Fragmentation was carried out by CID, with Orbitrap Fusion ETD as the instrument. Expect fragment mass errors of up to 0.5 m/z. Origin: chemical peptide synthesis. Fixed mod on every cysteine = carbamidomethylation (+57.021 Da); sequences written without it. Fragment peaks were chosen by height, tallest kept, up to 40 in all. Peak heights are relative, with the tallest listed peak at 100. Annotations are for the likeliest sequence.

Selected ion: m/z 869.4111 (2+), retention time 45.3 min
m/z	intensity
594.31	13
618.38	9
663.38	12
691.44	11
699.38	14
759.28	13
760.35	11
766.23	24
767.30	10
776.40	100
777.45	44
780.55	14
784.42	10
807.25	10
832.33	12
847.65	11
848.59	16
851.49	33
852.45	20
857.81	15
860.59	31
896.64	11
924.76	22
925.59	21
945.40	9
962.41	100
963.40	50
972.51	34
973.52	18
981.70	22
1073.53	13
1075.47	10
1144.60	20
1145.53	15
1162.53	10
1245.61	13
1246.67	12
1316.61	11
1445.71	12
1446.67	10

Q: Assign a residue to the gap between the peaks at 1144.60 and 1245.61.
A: Taking the difference yields 101.01, in agreement with threonine (T), residue mass 101.05.

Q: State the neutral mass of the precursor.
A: 1736.808 Da; that is (m/z − 1.00728) times 2.

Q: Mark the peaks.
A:
594.31	y5+
766.23	y7+ +TA
962.41	y9+ +PV
1075.47	y10+ +L
1162.53	y11+ +S
663.38	b5+
776.40	b6+ +L
972.51	b8+ +PV
1073.53	b9+ +T
1144.60	b10+ +A
1245.61	b11+ +T
1316.61	b12+ +A
1445.71	b13+ +E
780.55	b14++ +N
945.40	y9-NH3+
759.28	b6-NH3+
860.59	p-H2O++
767.30	y7+ isotope
777.45	b6+ isotope
963.40	y9+ isotope
973.52	b8+ isotope
1246.67	b11+ isotope
1446.67	b13+ isotope

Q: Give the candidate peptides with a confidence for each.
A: KNWFSLPVTATAENC, 90%

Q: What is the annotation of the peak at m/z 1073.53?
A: m/z 1073.53 is identified as b9+, representing the first 9 residues (KNWFSLPVT), charge 1+.

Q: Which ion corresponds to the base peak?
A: Peak m/z 776.40 -> b6+: the first 6 residues (KNWFSL), charge 1+.

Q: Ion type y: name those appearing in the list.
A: y5, y7, y9, y10 and y11.